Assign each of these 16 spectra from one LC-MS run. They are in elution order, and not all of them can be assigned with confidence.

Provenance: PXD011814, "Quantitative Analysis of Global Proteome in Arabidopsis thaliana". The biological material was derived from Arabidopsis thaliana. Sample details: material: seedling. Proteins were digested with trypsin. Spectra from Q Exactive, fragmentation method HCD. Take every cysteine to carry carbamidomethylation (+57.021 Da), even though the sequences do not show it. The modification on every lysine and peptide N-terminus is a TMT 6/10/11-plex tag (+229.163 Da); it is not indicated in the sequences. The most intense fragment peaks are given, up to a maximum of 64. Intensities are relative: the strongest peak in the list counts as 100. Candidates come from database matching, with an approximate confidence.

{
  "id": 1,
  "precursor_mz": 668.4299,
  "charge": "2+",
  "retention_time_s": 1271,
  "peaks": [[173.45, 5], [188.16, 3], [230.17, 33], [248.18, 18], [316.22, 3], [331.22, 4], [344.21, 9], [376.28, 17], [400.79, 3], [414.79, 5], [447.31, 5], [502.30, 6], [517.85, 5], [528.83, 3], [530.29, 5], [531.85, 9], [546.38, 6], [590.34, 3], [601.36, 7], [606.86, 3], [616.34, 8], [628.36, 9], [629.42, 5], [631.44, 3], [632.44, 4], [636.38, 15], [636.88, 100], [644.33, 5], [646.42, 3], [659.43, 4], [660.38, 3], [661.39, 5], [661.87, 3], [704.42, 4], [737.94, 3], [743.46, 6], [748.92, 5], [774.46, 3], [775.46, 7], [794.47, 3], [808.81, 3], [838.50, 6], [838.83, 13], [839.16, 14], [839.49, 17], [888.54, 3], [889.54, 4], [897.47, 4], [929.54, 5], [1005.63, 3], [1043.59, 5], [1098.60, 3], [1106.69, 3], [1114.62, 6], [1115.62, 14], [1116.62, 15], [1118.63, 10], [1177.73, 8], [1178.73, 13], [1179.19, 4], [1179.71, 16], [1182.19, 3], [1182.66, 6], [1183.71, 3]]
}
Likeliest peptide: TASTLAIAK via the M+2 peak (moderate, 75%); none of these (very weak, 25%)
Fragment ions:
whole tag 230.17
y4(2+) 316.22
b1 331.22
y1 376.28
y2 447.31
b4 590.34
y4 631.44
y4 M+1 632.44
b6 774.46
b6 M+1 775.46

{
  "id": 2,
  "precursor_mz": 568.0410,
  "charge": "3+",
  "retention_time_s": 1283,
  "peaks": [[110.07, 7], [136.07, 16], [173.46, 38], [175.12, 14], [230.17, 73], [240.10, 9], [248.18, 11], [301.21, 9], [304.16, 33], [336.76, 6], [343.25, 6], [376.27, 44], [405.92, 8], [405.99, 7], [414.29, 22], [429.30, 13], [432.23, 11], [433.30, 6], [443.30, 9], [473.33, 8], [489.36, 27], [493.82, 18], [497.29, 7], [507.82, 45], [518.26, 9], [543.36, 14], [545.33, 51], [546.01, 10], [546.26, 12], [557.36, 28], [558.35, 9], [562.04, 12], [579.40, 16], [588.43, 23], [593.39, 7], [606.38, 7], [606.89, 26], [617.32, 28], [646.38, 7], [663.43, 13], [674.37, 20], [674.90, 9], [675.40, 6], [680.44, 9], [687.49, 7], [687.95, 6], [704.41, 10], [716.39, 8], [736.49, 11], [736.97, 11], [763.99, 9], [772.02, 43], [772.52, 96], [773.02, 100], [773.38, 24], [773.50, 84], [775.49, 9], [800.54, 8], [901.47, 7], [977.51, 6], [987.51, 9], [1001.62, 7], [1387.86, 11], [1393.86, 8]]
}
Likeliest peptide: LKGQEVVLK via the M+1 peak (strong, 90%)
Fragment ions:
whole tag 230.17
b1 343.25
y1 376.27
b4(2+) 443.30
y2 489.36
b5(2+) 507.82
b6(2+) 557.36
prec-17(3+) 562.04
y3 588.43
b7(2+) 606.89
b8(2+) 663.43
y4 687.49
y7 1001.62

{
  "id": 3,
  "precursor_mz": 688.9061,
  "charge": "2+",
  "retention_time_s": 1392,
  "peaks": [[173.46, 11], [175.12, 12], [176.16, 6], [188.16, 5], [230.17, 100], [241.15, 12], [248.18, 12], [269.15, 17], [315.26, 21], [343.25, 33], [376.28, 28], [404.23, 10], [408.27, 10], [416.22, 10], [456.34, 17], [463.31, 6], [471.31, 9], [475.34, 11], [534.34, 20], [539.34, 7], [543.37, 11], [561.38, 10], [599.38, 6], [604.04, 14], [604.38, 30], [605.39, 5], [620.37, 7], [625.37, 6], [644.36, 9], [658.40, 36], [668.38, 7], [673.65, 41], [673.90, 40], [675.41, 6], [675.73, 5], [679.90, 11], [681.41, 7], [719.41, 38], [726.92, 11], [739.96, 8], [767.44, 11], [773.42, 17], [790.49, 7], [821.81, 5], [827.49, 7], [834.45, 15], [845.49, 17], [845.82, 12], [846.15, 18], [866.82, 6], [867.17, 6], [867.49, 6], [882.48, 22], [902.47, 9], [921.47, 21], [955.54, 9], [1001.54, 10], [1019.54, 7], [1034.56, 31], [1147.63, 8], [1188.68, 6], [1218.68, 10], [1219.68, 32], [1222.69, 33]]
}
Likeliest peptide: ILSN(deam)DEVK (very strong, 99%)
Fragment ions:
whole tag 230.17
a1 315.26
b1 343.25
y1 376.28
b2 456.34
y2 475.34
b3 543.37
b4 658.40
prec-18(2+) 679.90
y4 719.41
b5 773.42
b6 902.47
y6 921.47
b7 1001.54
y7 1034.56

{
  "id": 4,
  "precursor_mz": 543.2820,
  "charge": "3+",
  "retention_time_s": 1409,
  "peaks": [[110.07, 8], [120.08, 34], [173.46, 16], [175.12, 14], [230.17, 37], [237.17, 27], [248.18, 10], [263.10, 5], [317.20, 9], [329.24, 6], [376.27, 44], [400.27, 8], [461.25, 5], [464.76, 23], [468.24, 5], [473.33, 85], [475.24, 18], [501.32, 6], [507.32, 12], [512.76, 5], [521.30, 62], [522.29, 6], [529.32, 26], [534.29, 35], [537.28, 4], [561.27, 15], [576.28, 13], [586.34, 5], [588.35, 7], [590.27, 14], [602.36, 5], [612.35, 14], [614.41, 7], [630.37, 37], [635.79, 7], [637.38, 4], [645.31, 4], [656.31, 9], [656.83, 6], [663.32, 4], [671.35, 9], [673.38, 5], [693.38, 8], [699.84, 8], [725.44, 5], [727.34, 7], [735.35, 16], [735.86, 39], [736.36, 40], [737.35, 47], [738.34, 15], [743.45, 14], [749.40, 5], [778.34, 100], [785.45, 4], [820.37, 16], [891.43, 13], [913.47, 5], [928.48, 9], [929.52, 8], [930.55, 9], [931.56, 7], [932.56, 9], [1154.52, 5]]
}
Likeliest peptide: SGSDSDIFDPK via the M+2 peak (strong, 90%)
Fragment ions:
F immonium 120.08
whole tag 230.17
y2(2+) 237.17
b1 317.20
y1 376.27
b3 461.25
y2 473.33
b4 576.28
y3 588.35
b5-18 645.31
b5 663.32
b6 778.34
b7 891.43

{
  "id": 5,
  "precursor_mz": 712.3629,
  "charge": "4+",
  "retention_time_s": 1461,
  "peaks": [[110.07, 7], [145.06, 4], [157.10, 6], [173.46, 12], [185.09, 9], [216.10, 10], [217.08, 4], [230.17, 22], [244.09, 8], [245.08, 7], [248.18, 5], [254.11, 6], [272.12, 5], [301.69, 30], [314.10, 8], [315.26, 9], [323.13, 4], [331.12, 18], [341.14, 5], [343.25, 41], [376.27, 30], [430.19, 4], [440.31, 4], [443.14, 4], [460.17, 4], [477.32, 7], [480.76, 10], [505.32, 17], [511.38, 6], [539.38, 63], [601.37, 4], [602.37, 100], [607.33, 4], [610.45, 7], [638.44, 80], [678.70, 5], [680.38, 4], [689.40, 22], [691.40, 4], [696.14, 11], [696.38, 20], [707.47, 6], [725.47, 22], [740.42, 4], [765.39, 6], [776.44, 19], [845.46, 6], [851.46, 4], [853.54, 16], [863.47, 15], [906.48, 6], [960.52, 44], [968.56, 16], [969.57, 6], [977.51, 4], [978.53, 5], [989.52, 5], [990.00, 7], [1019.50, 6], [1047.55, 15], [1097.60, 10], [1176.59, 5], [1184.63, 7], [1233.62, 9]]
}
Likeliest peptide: IPVVSQDESGN(deam)GSLGESPSSSPEK (strong, 90%)
Fragment ions:
internal SG 145.06
internal SP-28 157.10
internal SP 185.09
internal SQ 216.10
internal ES 217.08
whole tag 230.17
internal QD 244.09
internal DE 245.08
internal SPS-18 254.11
internal SPS 272.12
y3(2+) 301.69
a1 315.26
internal SQD 331.12
b1 343.25
y1 376.27
internal VSQD 430.19
b2 440.31
internal SQDE 460.17
y7(2+) 480.76
y2 505.32
a3 511.38
b3 539.38
y3 602.37
b4 638.44
y4 689.40
b5 725.47
y5 776.44
y6-18 845.46
b6 853.54
y6 863.47
y7 960.52
b7 968.56
y8 1047.55
b8 1097.60
y9 1176.59
b9 1184.63
y10 1233.62

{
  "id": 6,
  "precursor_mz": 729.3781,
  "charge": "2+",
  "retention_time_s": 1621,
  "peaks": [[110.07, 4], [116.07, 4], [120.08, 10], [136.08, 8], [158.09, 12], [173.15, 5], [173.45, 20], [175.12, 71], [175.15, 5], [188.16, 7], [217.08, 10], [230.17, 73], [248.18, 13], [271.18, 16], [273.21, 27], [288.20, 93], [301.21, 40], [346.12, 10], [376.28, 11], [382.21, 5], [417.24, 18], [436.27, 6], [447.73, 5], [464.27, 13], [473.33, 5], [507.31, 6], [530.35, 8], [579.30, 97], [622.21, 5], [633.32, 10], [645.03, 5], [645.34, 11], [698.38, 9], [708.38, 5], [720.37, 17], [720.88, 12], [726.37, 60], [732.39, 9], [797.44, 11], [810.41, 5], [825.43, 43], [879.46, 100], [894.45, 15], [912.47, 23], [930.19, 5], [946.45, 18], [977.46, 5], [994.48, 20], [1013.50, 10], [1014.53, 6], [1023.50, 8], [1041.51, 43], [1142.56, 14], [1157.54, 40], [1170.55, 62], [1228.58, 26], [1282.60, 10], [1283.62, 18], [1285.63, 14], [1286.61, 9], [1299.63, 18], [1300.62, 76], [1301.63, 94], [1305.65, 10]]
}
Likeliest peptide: AYDFVSQ(deam)EIR (very strong, 99%)
Fragment ions:
F immonium 120.08
Y immonium 136.08
y1-17 158.09
y1 175.12
internal SQ(deam) 217.08
whole tag 230.17
y2-17 271.18
a1 273.21
y2 288.20
b1 301.21
internal SQ(deam)E 346.12
y3 417.24
a2 436.27
b2 464.27
b3 579.30
y5 633.32
prec-18(2+) 720.37
b4 726.37
y6 732.39
a5 797.44
b5 825.43
y7 879.46
b6-18 894.45
b6 912.47
y8-17 977.46
y8 994.48
b7-18 1023.50
b7 1041.51
a8 1142.56
y9 1157.54
b8 1170.55

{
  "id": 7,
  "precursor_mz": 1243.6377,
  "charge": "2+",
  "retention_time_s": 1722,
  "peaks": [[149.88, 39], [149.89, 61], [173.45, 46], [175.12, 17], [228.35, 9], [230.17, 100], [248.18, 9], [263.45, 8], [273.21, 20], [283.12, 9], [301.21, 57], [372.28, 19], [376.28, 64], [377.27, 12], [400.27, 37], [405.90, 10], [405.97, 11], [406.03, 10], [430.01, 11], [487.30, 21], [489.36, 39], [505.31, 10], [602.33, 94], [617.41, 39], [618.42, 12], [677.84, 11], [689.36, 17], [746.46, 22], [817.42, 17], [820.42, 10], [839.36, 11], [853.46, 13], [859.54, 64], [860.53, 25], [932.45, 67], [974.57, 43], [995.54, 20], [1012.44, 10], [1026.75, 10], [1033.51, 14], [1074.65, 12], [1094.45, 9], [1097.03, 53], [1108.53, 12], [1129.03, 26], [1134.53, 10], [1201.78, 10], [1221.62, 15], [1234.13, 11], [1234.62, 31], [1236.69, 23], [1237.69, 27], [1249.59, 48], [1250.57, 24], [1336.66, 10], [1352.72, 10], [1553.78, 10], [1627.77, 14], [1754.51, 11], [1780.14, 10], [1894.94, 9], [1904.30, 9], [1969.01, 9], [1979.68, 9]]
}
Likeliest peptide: AVSDSQDTTDYVDLEQLK via the M+1 peak (very strong, 99%)
Fragment ions:
whole tag 230.17
a1 273.21
b1 301.21
a2 372.28
y1 376.28
b2 400.27
b3 487.30
y2 489.36
b4 602.33
y3 617.41
b5 689.36
y4 746.46
b6 817.42
y5 859.54
b7 932.45
y6 974.57
b8 1033.51
b9 1134.53
prec-18(2+) 1234.13
prec-17(2+) 1234.62
y8 1236.69
y8 M+1 1237.69
b10 1249.59

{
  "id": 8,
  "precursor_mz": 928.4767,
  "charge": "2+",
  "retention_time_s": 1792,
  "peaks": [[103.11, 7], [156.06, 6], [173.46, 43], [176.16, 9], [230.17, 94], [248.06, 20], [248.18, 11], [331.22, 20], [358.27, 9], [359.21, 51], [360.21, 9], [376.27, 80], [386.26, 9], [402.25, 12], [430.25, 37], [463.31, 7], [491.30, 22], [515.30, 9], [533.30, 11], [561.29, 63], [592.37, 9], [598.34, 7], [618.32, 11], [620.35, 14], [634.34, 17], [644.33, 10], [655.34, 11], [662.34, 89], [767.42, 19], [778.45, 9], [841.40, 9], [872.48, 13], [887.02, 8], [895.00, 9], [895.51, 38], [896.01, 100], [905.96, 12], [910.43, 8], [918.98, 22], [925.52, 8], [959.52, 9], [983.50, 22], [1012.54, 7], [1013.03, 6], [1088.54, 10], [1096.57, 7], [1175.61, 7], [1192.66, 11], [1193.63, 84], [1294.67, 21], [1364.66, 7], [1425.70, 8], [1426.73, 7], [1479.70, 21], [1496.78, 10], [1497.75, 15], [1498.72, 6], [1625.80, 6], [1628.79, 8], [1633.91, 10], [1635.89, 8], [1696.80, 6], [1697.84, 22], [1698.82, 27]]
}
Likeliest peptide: EAMTPLSEFEDK via the M+1 peak (strong, 90%)
Fragment ions:
whole tag 230.17
a1 331.22
y1-18 358.27
b1 359.21
y1 376.27
a2 402.25
b2 430.25
y2 491.30
a3 533.30
b3 561.29
y3 620.35
a4 634.34
b4-18 644.33
b4 662.34
y4 767.42
b6 872.48
prec-18(2+) 918.98
b7 959.52
y6 983.50
b8 1088.54
y7 1096.57
y8-18 1175.61
y8 1193.63
y9 1294.67
b10 1364.66
y10 1425.70
b11 1479.70
y11 1496.78

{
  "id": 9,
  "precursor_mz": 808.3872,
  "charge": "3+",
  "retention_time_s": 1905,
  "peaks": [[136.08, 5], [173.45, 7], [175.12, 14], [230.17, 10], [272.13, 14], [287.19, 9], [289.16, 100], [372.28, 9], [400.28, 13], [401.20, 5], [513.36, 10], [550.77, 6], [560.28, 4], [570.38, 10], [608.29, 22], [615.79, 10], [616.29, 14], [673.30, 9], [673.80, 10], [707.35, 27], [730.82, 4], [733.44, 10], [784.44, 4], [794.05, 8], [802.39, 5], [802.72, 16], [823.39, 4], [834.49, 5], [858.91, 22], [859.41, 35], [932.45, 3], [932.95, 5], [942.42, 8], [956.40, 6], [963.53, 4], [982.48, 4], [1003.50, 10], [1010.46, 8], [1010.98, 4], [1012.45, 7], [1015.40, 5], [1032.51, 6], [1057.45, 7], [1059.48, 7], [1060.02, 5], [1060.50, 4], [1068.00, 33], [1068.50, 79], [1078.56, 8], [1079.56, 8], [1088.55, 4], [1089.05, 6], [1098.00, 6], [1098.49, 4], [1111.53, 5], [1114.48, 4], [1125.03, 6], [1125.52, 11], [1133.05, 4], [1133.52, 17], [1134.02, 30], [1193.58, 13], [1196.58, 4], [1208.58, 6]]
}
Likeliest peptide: GILGYTEDDVVSTDFVGDNR and a sodium ion in place of a proton (+21.982 Da), position not fixed by the fragments (strong, 90%)
Fragment ions:
Y immonium 136.08
y1 175.12
whole tag 230.17
y2-17 272.13
b1 287.19
y2 289.16
a2 372.28
b2 400.28
b3 513.36
y5 560.28
b4 570.38
y12(2+) 673.30
y12(2+) M+1 673.80
y6 707.35
y13(2+) 730.82
b5 733.44
prec-18(3+) 802.39
prec-17(3+) 802.72
b6 834.49
b7 963.53
y9 1010.46
y18(2+) 1012.45
b8 1078.56
b8 M+1 1079.56
y11 1208.58

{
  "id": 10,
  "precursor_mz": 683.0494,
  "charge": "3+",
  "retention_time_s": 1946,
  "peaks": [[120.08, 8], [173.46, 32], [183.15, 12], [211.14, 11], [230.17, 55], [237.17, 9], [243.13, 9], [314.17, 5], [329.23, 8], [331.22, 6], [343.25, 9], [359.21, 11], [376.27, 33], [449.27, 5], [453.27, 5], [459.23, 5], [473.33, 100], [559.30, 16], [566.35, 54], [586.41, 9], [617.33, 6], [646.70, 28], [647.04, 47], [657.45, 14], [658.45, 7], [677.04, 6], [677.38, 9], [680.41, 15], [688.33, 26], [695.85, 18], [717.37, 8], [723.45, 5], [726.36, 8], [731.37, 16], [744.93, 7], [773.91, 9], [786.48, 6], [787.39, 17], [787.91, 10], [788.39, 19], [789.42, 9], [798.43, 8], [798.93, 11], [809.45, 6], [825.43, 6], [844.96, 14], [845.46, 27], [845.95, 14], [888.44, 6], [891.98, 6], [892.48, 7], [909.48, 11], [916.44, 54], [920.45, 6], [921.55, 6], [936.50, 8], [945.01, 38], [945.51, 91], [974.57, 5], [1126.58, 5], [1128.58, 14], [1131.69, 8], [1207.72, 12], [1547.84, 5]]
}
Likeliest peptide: EAEEVEPILEALPK, carrying a sodium ion in place of a proton (+21.982 Da) at an undetermined site (strong, 90%)
Fragment ions:
whole tag 230.17
y2(2+) 237.17
y4(2+) 329.23
a1 331.22
b1 359.21
y1 376.27
internal EPIL 453.27
y2 473.33
b3 559.30
y8(2+) 566.35
y3 586.41
y4 657.45
prec-18(3+) 677.04
prec-17(3+) 677.38
y10(2+) 680.41
b4 688.33
y11(2+) 744.93
y12(2+) 809.45
y13(2+) 844.96
y13(2+) M+1 845.46
a6 888.44
b6 916.44
y6 921.55
b8 1126.58
y8 1131.69

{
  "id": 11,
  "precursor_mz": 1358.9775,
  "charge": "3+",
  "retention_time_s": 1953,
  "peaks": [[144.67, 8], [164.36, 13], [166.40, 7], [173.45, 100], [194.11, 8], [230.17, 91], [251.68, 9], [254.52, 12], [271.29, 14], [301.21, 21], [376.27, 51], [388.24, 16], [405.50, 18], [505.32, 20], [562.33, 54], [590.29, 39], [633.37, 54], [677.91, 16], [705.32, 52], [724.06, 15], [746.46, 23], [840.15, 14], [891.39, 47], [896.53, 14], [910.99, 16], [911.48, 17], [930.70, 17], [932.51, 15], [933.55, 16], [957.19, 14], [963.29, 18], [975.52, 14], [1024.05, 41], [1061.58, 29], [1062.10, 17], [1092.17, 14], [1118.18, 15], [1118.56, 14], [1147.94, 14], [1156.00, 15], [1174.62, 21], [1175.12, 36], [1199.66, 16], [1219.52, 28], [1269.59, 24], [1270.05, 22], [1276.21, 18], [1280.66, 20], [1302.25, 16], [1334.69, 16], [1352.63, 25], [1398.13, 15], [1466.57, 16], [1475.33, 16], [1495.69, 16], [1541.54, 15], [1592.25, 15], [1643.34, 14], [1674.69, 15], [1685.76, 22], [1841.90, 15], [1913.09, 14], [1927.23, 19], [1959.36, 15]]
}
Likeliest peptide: ASSDDADCNAEECAPEKEVGTVSMEWLAGEK via the M+2 peak (strong, 90%)
Fragment ions:
whole tag 230.17
b1 301.21
y1 376.27
b2 388.24
y2 505.32
y3 562.33
b4 590.29
y4 633.37
b5 705.32
y5 746.46
b7 891.39
y7 1061.58
y17(2+) 1174.62
y17(2+) M+1 1175.12
b18(2+) 1219.52
prec-17(3+) 1352.63

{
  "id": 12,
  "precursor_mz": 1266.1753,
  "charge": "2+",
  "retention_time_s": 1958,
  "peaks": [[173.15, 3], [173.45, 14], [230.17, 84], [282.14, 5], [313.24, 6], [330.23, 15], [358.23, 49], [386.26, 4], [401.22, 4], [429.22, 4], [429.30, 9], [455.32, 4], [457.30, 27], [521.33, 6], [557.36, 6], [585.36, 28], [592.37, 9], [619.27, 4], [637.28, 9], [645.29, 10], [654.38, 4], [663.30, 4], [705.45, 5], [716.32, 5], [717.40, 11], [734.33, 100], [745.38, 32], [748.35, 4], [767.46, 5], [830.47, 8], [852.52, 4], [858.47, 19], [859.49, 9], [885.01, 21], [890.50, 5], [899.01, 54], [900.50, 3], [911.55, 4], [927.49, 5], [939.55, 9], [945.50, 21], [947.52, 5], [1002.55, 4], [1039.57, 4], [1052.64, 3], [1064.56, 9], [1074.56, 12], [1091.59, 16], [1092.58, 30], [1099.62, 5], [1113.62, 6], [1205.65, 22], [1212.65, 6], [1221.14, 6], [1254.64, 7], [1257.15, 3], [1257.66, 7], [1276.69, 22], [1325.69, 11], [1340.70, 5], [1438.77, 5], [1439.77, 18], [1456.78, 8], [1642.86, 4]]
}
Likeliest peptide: QVQCISFIAYKPPSFTDA via the M+1 peak (very strong, 99%)
Fragment ions:
whole tag 230.17
internal PPS 282.14
a1 330.23
b1 358.23
a2 429.30
internal KP 455.32
b2 457.30
internal YK 521.33
a3 557.36
b3 585.36
internal AYK 592.37
y6-18 619.27
y6 637.28
internal PPSFTD 645.29
internal IAYK 705.45
y7-18 716.32
y7 734.33
b4 745.38
a5 830.47
b5 858.47
b11-17(2+) 890.50
b11(2+) 899.01
b6-18 927.49
b6 945.50
b12(2+) 947.52
b14(2+) 1039.57
b7-18 1074.56
y8 1091.59
b7 1092.58
b8 1205.65
b17(2+) 1221.14
y9 1254.64
prec-17(2+) 1257.15
prec-17(2+) M+1 1257.66
b9 1276.69
y10 1325.69
y11 1438.77
y11 M+1 1439.77

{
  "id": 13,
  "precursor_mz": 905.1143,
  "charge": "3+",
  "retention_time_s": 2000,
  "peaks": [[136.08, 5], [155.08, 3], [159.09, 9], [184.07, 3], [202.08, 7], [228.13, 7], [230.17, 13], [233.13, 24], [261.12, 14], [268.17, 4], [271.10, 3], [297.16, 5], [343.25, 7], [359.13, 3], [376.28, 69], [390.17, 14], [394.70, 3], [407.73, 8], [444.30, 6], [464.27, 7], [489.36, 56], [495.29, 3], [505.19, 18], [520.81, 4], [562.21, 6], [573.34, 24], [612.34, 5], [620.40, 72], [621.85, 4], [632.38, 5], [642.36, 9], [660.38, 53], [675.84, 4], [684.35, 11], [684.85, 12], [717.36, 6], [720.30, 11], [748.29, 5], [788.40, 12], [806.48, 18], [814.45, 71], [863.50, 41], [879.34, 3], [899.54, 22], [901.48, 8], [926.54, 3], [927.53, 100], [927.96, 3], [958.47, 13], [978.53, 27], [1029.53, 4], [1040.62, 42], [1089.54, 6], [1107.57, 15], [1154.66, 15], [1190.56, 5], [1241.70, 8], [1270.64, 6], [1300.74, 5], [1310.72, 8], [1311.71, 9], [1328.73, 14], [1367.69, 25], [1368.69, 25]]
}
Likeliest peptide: SAAEEALQSFSGVTM(ox)PNAEQPFR via the M+1 peak (very weak, 35%); none of these (moderate, 65%)
Fragment ions:
whole tag 230.17
b5 717.36
b6 788.40
b7 901.48
y8 958.47
b8 1029.53

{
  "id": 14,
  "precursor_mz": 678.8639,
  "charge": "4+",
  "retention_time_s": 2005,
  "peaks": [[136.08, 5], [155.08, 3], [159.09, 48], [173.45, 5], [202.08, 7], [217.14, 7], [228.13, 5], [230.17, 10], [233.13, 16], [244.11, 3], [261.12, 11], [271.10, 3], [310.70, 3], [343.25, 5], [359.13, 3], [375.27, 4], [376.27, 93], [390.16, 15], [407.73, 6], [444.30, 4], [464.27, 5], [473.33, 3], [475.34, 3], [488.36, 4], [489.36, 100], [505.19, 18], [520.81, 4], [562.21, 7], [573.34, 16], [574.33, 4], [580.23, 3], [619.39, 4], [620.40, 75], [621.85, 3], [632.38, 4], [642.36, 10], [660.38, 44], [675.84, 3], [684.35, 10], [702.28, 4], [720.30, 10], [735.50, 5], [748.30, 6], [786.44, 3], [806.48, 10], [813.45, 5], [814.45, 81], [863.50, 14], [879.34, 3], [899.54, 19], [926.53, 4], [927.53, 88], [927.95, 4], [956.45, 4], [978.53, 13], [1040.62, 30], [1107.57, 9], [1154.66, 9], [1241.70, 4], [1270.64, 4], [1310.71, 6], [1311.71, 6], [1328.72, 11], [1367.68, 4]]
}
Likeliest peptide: LTESPGLINSSP(ox)YEDGWMIK via the M+1 peak (strong, 90%)
Fragment ions:
Y immonium 136.08
internal PG 155.08
W immonium 159.09
internal NS 202.08
internal IN 228.13
whole tag 230.17
internal GW 244.11
y3(2+) 310.70
b1 343.25
internal DGW 359.13
y1 376.27
b2 444.30
y2 489.36
b3 573.34
y3 620.40
a4 632.38
b4-18 642.36
b4 660.38
y4 806.48
b6 814.45
y5 863.50
a7 899.54
b7 927.53
y6 978.53
b8 1040.62
y7 1107.57
b9 1154.66
b10 1241.70
y8 1270.64
b11-18 1310.71
b11-17 1311.71
b11 1328.72

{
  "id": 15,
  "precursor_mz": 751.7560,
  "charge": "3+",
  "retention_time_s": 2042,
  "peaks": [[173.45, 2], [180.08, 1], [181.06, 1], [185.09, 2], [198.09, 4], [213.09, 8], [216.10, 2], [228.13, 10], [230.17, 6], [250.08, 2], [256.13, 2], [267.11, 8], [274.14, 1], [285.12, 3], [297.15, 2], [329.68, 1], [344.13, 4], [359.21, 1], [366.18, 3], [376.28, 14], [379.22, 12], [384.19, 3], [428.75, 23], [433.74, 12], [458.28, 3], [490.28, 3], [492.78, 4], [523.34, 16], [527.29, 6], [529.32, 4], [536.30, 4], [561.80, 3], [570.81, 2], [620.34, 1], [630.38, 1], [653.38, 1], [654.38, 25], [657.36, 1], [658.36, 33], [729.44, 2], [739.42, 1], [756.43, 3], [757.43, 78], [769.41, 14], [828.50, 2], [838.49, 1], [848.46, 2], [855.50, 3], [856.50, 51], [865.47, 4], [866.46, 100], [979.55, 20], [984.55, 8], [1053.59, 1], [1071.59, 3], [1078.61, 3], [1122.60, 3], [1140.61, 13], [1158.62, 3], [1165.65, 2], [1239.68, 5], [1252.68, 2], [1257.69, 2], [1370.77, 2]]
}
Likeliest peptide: EVAEVVQSSVLP(ox)DMFK via the M+1 peak (strong, 85%); EVAEVVQSSVLPDM(ox)FK via the M+1 peak (very weak, 5%)
Too few site-determining ions to place the modification firmly.
Fragment ions (top candidate):
internal QS-18 198.09
internal QS 216.10
internal VQ 228.13
whole tag 230.17
internal SSV-18 256.13
internal SSV 274.14
b1 359.21
y1 376.28
b2 458.28
y2 523.34
b3 529.32
y3 654.38
b4 658.36
a5 729.44
b5-18 739.42
b5 757.43
y4 769.41
a6 828.50
b6-18 838.49
b6 856.50
b7 984.55
b8 1071.59
b9-18 1140.61
b9 1158.62
b10-18 1239.68
b10 1257.69
b11 1370.77

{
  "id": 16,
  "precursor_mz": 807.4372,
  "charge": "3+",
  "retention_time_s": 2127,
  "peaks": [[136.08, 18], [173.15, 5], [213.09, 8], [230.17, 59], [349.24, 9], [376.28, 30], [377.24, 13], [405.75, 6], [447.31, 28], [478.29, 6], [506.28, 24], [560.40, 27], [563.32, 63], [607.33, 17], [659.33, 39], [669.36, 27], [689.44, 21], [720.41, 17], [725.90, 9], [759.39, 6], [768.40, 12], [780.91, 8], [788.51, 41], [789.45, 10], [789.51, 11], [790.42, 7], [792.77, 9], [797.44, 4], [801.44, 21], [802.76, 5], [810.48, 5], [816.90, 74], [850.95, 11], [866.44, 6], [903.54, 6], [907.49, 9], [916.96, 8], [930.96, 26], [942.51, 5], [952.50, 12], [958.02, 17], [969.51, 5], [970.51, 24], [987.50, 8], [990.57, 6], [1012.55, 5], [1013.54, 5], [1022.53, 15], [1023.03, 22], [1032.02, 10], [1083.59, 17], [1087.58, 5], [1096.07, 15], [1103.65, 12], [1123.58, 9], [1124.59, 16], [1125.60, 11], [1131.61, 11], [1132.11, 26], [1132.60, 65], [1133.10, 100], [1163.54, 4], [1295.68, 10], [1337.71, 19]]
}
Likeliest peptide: FETLSYLPDLSDVELAK + a sodium ion in place of a proton (+21.982 Da) (site open) (strong, 90%)
Fragment ions:
Y immonium 136.08
whole tag 230.17
a1 349.24
y1 376.28
b1 377.24
y2 447.31
a2 478.29
b2 506.28
y3 560.40
b3 607.33
y10(2+) 669.36
y4 689.44
b4 720.41
y11(2+) 725.90
y5 788.51
prec-18(3+) 801.44
y13(2+) 850.95
y6 903.54
y14(2+) 907.49
a6 942.51
b6-18 952.50
y15(2+) 958.02
b6 970.51
y7 990.57
y16-18(2+) 1013.54
y16(2+) 1022.53
y16(2+) M+1 1023.03
b7 1083.59
y8 1103.65
y10 1337.71